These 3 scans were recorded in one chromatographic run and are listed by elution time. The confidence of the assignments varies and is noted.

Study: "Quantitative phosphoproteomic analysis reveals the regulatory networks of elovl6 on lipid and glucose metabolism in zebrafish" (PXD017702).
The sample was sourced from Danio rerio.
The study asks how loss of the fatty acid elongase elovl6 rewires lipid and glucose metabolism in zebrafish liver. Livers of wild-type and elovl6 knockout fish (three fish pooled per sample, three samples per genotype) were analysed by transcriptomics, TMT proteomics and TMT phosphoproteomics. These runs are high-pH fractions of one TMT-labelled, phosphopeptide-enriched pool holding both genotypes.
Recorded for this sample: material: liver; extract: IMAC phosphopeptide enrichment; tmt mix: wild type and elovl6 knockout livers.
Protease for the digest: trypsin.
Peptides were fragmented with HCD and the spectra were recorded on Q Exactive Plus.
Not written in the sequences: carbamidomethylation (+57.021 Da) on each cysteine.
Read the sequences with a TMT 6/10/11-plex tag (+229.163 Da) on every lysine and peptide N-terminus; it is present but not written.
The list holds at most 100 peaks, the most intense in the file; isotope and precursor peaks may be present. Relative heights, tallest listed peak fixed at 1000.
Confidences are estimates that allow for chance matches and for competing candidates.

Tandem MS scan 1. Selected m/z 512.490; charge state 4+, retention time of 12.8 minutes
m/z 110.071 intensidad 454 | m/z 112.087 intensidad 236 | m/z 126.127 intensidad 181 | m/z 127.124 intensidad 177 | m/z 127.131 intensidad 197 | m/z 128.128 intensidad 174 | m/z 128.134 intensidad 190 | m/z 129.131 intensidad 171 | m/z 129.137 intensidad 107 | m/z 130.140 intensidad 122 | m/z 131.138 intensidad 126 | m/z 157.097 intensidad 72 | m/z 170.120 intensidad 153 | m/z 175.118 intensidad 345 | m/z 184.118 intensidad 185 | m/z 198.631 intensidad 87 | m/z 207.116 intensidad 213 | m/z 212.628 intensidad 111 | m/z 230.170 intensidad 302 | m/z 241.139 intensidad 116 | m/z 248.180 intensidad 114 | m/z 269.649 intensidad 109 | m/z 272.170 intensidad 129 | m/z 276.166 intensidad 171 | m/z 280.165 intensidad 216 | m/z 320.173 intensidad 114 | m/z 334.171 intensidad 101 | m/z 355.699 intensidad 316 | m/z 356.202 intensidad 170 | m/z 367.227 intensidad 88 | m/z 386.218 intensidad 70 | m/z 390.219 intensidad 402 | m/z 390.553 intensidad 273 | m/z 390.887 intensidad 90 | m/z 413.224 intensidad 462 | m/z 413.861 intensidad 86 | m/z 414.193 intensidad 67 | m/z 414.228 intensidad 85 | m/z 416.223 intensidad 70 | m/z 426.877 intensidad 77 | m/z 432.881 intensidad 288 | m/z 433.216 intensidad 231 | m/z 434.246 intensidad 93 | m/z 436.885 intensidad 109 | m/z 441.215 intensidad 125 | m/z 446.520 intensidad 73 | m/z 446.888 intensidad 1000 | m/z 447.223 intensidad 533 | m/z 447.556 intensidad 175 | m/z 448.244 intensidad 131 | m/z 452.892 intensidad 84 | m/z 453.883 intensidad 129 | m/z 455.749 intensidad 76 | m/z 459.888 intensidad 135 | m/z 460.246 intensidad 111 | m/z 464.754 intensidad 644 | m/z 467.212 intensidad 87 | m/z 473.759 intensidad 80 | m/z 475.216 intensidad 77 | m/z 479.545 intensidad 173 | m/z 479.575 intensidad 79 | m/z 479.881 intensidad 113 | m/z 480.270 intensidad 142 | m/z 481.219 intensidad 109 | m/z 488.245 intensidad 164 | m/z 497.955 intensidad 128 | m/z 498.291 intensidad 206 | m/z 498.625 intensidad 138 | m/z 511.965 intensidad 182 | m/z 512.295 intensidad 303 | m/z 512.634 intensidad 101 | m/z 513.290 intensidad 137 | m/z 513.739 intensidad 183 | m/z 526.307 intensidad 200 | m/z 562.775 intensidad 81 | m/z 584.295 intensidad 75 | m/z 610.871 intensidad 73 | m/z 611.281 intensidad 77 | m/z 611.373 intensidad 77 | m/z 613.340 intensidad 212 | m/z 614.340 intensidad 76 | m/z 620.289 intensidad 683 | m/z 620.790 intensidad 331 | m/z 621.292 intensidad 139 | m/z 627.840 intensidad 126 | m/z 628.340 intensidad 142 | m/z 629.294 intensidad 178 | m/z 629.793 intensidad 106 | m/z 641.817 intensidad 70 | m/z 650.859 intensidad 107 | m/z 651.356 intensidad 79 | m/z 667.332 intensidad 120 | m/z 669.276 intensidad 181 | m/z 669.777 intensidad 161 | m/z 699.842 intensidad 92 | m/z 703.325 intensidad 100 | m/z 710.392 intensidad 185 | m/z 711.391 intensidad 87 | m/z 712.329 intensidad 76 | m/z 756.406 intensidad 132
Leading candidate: HGGGEMTRS(+79.97)DPSLHTR, probability 75%; else HGGGEMT(+79.97)RSDPSLHTR, probability 25%
Same sequence; the site is what is uncertain.
Observed mass: 2045.931 Da
Peak assignments (top candidate): 175.118: y1 | 276.166: y2 | 413.224: y3 | 207.116: y3++ | 526.307: y4 | 613.340: y5 | 710.392: y6 | 355.699: y6++ | 367.227: b1 | 184.118: b1++ | 212.628: b2++ | 241.139: b3++ | 269.649: b4++ | 667.332: b5 | 334.171: b5++ | 669.276: b10++ | 446.520: b10+++ | 641.817: y11-H3PO4++ | 562.775: b9-H3PO4++ | 620.289: b10-H3PO4++ | 712.329: b12-H3PO4++ | 110.071: immonium H | 112.087: immonium R-NH3 | 230.170: tag ion | 126.127: tag reporter | 127.124: tag reporter | 127.131: tag reporter | 128.128: tag reporter | 128.134: tag reporter | 129.131: tag reporter | 129.137: tag reporter | 130.140: tag reporter | 131.138: tag reporter | 356.202: y6++ isotope | 414.228: y3 isotope | 614.340: y5 isotope | 620.790: b10-H3PO4++ isotope | 621.292: b10-H3PO4++ 2nd isotope | 669.777: b10++ isotope | 711.391: y6 isotope

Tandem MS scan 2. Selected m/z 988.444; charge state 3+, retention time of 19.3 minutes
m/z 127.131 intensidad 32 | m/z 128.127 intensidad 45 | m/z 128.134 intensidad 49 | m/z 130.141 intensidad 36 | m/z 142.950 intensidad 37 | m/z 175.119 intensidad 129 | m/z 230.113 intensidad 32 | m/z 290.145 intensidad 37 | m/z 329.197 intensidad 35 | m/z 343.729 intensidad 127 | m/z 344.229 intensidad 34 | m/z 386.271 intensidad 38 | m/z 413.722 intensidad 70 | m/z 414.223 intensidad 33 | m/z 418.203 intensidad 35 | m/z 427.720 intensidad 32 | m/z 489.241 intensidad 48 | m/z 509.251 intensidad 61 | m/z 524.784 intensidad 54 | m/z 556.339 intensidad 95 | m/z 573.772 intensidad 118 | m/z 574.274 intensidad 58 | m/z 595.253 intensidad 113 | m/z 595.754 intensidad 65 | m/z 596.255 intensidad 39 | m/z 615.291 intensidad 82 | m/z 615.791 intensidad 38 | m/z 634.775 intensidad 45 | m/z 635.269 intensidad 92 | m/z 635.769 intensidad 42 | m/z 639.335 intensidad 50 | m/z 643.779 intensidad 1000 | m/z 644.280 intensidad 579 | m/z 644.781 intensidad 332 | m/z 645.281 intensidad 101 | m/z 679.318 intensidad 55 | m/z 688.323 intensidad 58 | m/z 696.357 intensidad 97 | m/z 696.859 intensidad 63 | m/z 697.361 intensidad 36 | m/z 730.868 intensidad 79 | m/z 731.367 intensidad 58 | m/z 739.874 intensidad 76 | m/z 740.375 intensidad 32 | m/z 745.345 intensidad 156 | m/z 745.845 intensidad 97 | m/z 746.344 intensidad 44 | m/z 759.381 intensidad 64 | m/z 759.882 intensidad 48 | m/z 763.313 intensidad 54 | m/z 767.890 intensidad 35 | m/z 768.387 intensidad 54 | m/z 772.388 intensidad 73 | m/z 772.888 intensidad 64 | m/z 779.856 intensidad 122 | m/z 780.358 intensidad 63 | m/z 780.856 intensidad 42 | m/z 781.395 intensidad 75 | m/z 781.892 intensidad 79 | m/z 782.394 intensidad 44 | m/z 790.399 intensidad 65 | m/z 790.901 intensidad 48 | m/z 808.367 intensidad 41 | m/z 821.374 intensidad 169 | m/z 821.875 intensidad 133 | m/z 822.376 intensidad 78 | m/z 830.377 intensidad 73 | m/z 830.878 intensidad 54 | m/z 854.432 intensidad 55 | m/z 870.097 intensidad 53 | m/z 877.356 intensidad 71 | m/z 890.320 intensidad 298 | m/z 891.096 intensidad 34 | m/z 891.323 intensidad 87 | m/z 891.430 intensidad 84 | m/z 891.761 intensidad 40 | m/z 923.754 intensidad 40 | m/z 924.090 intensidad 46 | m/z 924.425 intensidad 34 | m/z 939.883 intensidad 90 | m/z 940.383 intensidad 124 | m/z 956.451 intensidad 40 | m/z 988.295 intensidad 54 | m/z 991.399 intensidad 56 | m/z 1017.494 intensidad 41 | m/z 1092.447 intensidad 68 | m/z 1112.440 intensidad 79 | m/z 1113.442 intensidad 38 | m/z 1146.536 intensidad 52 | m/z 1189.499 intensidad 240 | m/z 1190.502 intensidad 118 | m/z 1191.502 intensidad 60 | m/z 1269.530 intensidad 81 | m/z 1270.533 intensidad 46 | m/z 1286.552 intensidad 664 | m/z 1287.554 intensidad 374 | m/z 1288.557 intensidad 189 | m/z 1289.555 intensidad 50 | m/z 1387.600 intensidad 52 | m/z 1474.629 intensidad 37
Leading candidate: RTS(+79.97)TVYETQNSTPPTNNNCAQDR, probability 70%; else RT(+79.97)STVYETQNSTPPTNNNCAQDR, probability 20%; else RTST(+79.97)VYETQNSTPPTNNNCAQDR, probability 10%
Same sequence; the site is what is uncertain.
Observed mass: 2962.310 Da
Peak assignments (top candidate): 175.119: y1 | 290.145: y2 | 418.203: y3 | 489.241: y4 | 763.313: y6 | 877.356: y7 | 991.399: y8 | 1092.447: y9 | 1189.499: y10 | 595.253: y10++ | 1286.552: y11 | 643.779: y11++ | 1387.600: y12 | 1474.629: y13 | 386.271: b1 | 854.432: b5 | 427.720: b5++ | 1017.494: b6 | 509.251: b6++ | 1146.536: b7 | 573.772: b7++ | 688.323: b9++ | 745.345: b10++ | 1269.530: y11-NH3 | 634.775: y11-H2O++ | 635.269: y11-NH3++ | 556.339: b3-H3PO4 | 329.197: b4-H3PO4++ | 524.784: b7-H3PO4++ | 615.291: b8-H2O++ | 639.335: b9-H3PO4++ | 679.318: b9-H2O++ | 696.357: b10-H3PO4++ | 739.874: b11-H3PO4++ | 779.856: b11-H2O++ | 790.399: b12-H3PO4++ | 830.377: b12-H2O++ | 230.113: int(TQ) | 127.131: tag reporter | 128.127: tag reporter | 128.134: tag reporter | 130.141: tag reporter | 574.274: b7++ isotope | 595.754: y10++ isotope | 596.255: y10++ 2nd isotope | 615.791: b8-H2O++ isotope | 635.769: y11-NH3++ isotope | 644.280: y11++ isotope | 644.781: y11++ 2nd isotope | 645.281: y11++ 3rd isotope | 696.859: b10-H3PO4++ isotope | 697.361: b10-H3PO4++ 2nd isotope | 740.375: b11-H3PO4++ isotope | 745.845: b10++ isotope | 746.344: b10++ 2nd isotope | 780.358: b11-H2O++ isotope | 780.856: b11-H2O++ 2nd isotope | 790.901: b12-H3PO4++ isotope | 830.878: b12-H2O++ isotope | 1190.502: y10 isotope | 1191.502: y10 2nd isotope | 1270.533: y11-NH3 isotope | 1287.554: y11 isotope | 1288.557: y11 2nd isotope | 1289.555: y11 3rd isotope

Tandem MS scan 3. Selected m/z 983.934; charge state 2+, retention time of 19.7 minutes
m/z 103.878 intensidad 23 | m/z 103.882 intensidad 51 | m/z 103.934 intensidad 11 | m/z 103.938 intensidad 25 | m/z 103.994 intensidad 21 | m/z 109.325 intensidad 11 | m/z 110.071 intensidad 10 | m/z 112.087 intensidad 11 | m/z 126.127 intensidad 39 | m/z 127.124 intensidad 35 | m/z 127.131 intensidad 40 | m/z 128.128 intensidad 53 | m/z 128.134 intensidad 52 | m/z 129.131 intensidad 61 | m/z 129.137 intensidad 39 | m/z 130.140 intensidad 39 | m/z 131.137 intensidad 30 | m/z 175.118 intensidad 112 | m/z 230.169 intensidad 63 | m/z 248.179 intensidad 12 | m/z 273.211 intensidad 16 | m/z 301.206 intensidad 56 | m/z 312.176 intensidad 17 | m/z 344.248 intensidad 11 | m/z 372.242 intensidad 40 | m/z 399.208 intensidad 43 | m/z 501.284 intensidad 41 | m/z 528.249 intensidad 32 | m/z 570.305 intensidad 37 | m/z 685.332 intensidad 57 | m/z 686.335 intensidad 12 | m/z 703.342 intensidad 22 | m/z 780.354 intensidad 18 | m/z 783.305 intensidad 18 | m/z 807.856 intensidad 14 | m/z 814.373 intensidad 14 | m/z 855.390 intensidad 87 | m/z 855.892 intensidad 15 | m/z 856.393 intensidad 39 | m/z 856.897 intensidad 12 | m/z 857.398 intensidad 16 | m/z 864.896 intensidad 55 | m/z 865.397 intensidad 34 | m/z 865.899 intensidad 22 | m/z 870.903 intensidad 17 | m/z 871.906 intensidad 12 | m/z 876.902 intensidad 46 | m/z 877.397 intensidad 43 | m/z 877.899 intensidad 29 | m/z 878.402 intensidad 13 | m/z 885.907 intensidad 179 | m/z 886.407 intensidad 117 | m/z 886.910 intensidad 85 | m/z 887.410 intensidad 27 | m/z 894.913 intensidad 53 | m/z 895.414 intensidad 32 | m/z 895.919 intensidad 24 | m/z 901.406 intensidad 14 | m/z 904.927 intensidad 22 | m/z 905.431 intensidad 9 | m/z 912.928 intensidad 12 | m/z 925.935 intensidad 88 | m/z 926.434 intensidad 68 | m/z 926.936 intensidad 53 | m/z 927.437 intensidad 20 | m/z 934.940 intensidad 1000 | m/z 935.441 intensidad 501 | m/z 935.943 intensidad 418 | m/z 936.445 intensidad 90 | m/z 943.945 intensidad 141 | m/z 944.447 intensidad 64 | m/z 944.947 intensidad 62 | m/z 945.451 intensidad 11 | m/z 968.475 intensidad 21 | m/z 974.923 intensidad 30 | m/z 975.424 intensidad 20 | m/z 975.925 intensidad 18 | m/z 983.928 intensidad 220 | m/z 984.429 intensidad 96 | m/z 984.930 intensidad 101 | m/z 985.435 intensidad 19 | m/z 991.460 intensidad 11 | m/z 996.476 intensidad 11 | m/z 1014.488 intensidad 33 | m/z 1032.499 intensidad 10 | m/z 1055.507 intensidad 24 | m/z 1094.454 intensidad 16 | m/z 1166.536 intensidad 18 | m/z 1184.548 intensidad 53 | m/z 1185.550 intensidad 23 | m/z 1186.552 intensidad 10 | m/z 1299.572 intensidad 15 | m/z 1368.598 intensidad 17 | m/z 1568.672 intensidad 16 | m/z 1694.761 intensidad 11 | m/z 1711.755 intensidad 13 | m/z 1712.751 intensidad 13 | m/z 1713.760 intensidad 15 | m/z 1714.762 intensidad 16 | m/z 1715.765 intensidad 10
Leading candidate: AAES(+79.97)DESLPTEESHR, probability 99%
Modified residues: phosphorylation on S4
Observed mass: 1965.853 Da
Peak assignments: 175.118: y1 | 312.176: y2 | 399.208: y3 | 528.249: y4 | 855.390: y7 | 968.475: y8 | 1055.507: y9 | 1184.548: y10 | 1299.572: y11 | 301.206: b1 | 372.242: b2 | 501.284: b3 | 783.305: b5 | 1166.536: y10-H2O | 1368.598: y12-H3PO4 | 570.305: b4-H3PO4 | 685.332: b5-H3PO4 | 814.373: b6-H3PO4 | 901.406: b7-H3PO4 | 1014.488: b8-H3PO4 | 1094.454: b8-H2O | 1694.761: b14-H3PO4 | 273.211: a1 | 344.248: a2 | 934.940: p-H3PO4++ | 974.923: p-H2O++ | 983.928: p++ | 110.071: immonium H | 112.087: immonium R-NH3 | 230.169: tag ion | 126.127: tag reporter | 127.124: tag reporter | 127.131: tag reporter | 128.128: tag reporter | 128.134: tag reporter | 129.131: tag reporter | 129.137: tag reporter | 130.140: tag reporter | 131.137: tag reporter | 686.335: b5-H3PO4 isotope | 856.393: y7 isotope | 857.398: y7 2nd isotope | 935.441: p-H3PO4++ isotope | 935.943: p-H3PO4++ 2nd isotope | 936.445: p-H3PO4++ 3rd isotope | 975.424: p-H2O++ isotope | 975.925: p-H2O++ 2nd isotope | 984.429: p++ isotope | 984.930: p++ 2nd isotope | 985.435: p++ 3rd isotope | 1185.550: y10 isotope | 1186.552: y10 2nd isotope